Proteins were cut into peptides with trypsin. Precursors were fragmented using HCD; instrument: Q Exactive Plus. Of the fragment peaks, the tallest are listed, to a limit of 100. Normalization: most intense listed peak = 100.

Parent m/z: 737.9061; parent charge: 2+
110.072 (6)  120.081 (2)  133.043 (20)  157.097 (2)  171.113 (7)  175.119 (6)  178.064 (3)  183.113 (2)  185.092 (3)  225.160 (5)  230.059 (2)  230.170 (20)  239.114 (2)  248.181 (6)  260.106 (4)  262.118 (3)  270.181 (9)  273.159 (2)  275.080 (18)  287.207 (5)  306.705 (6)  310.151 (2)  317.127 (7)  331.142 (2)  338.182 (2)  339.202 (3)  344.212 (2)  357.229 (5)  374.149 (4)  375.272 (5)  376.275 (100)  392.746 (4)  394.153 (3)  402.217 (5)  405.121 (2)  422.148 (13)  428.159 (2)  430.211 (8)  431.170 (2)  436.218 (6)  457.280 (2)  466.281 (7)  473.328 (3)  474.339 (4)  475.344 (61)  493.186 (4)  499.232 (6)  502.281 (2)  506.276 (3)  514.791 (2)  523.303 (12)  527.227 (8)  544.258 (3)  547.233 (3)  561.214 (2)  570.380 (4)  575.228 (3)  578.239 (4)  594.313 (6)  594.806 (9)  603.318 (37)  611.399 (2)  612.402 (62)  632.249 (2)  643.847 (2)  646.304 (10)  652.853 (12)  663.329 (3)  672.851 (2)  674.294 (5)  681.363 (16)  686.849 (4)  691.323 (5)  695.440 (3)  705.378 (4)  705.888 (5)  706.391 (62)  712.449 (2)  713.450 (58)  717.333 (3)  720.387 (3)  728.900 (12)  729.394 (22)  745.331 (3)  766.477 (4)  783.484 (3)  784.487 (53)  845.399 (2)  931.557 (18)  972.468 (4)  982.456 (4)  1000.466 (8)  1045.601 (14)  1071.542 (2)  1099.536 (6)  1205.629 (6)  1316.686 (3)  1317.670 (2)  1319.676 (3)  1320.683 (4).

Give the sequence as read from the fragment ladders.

Precursor (2+) at m/z 737.9061: neutral mass 1473.798 Da.

y series read C-terminus first; origin at water plus a proton (19.018):
y1 376.275: +357.257 = K(+229.16)
y2 475.344: +99.069 = V
y3 612.402: +137.058 = H
y4 713.450: +101.048 = T
y5 784.487: +71.037 = A
y6 931.557: +147.070 = F
y7 1045.601: +114.044 = N
y8 1205.629: +160.028 = C(+57.02)
Final y -> MH+: 269.18 = a gap (could be L/I + R, in either order)

b series, read from the N-terminus, starting from a proton (1.007):
b2 171.113: +170.106 = a gap (could be A + V, or G + L/I, in either order)
b3 270.181: +99.068 = V
b4 430.211: +160.030 = C(+57.02)
b5 544.258: +114.047 = N
b6 691.323: +147.065 = F
b 1000.466: +309.143 = an unresolved gap
b 1099.536: +99.070 = V
From the last b ion to the whole peptide (MH+ - H2O): 357.26 = K(+229.16)

Putting the steps together: [170.106]VC(+57.02)NFATHVK(+229.16). This is not a full sequence.

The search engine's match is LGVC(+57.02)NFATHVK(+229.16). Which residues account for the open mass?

LG weighs 170.106, for the gap of 170.106.
Its calculated mass is 1473.797 Da, and the precursor gives 1473.798.

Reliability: 99%
Fragment annotation:
376.28,y1
612.40,y3
475.34,y2
713.45,y4
784.49,y5
603.32,y8++
729.39,precursor-NH3++
133.04,imm C(cam)
230.17,intact tag
931.56,y6
275.08,internal C(+57.02)N
681.36,y10++
1045.60,y7
422.15,internal C(+57.02)NF
728.90,precursor-H2O++
523.30,y7++
652.85,y9++
270.18,b3
594.81,y8-NH3++
527.23,b5-NH3
1000.47,b9
430.21,b4
317.13,internal GVC(+57.02)
171.11,b2
466.28,y6++
1205.63,y8
110.07,imm H
594.31,y8-H2O++
1099.54,b10
674.29,b6-NH3
691.32,b6
402.22,a4
493.19,internal C(+57.02)NFA
260.11,internal VC(+57.02)
766.48,y5-H2O
392.75,y5++
982.46,b9-H2O
972.47,a9
374.15,internal VC(+57.02)N
745.33,b7-NH3
695.44,y4-H2O
262.12,internal NF
544.26,b5
663.33,a6
845.40,b8-H2O
239.11,internal TH
338.18,internal THV
643.85,y9-H2O++
672.85,y10-NH3++
310.15,internal ATH
431.17,internal GVC(+57.02)N
157.10,internal GV
120.08,imm F
457.28,y6-H2O++
1071.54,a10
514.79,y7-NH3++